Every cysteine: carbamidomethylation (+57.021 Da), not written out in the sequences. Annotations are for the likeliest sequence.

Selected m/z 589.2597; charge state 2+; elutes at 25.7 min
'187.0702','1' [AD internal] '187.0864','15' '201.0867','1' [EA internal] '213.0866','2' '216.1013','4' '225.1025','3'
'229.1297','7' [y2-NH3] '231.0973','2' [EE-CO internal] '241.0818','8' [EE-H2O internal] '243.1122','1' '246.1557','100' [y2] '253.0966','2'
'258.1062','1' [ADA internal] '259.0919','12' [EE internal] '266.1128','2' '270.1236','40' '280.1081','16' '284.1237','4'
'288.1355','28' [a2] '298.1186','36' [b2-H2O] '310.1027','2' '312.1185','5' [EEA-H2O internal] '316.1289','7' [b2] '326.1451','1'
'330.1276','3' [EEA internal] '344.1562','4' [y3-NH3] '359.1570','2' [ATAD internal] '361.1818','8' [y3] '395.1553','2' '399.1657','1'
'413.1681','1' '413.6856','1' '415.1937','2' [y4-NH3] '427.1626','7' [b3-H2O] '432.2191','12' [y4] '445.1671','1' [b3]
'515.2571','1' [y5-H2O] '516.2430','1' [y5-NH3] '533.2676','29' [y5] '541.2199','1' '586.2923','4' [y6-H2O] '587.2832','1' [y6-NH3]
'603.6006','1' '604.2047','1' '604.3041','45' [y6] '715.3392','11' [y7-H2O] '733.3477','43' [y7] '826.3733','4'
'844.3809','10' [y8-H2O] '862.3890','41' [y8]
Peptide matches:
1) EWEEATADAR (0.99)
PTMs: none
Formula: C49H72N14O20
Calculated mass: 1176.5047 Da
Precursor error: +0.1 ppm
Share of listed intensity explained: 81%
Backbone bonds with an ion: 7 of 9
Neutral mass: 1176.505 Da
Order not shown by the fragments: E1-W2, A9-R10

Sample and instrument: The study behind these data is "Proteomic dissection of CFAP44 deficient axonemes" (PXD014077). The sample was obtained from Leishmania mexicana MHOM/GT/2001/U1103. Proteins were cut into peptides with trypsin. The spectra come from Q Exactive, and fragmentation was by HCD.